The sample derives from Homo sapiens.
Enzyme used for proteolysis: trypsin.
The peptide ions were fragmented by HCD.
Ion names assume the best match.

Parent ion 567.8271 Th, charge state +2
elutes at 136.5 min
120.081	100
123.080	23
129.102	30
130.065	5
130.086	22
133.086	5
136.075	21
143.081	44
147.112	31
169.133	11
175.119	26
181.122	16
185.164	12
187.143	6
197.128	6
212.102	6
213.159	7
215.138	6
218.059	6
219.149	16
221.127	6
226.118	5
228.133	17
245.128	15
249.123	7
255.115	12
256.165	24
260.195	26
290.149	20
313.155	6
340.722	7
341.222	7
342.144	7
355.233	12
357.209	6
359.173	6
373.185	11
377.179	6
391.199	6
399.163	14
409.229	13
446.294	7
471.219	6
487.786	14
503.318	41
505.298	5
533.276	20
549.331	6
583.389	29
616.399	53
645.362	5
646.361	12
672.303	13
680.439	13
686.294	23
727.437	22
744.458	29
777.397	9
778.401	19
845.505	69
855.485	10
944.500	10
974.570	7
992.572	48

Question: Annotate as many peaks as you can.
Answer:
- y(1) +K, 147.112
- y(2) +L, 260.195
- y(4) +SV, 446.294
- y(5) +G, 503.318
- y(6) +L, 616.399
- y(7) +Q, 744.458
- y(8) +T, 845.505
- y(9) +F, 992.572
- b(1) +[+43.0058]-V, 143.081
- b(2) +F, 290.149
- b(3) +T, 391.199
- y(1)-H2O, 129.102
- y(1)-NH3, 130.086
- y(7)-NH3, 727.437
- y(9)-H2O, 974.570
- y(9)-H2O^2, 487.786
- b(3)-H2O, 373.185
- int VL-CO, 185.164
- int VL, 213.159
- int FT-CO, 221.127
- int FT, 249.123
- int LGSV, 357.209
- int FTQ-H2O, 359.173
- int FTQ, 377.179
- imm(F), 120.081

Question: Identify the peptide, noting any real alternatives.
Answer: [+43.0058]-VFTQLGSVLK [99%]

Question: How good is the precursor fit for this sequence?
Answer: Referenced to the computed m/z of 567.8295, the error is -4.2 ppm.

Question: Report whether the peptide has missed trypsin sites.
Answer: There are none.

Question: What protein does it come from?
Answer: Protein arginine methyltransferase NDUFAF7, mitochondrial (NDUFAF7, Q7L592), residues 137 to 146.